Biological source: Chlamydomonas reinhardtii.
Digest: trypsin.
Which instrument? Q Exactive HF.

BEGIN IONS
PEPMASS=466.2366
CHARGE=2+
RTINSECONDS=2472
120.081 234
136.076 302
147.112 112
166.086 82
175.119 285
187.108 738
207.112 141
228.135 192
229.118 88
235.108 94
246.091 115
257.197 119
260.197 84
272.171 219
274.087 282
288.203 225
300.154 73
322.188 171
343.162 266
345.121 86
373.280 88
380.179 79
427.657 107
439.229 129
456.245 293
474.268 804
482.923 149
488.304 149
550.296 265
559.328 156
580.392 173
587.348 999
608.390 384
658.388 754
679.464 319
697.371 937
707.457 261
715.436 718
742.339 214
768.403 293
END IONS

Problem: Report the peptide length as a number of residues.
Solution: 7 amino acid residues.

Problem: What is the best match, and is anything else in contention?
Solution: YAFVEFR
Chance of being right: 98%

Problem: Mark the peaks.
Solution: 697.371 y5, 136.076 Imm-Y, 768.403 y6, 175.119 y1, 550.296 y4, 120.081 Imm-F, 322.188 y2, 207.112 a2, 235.108 b2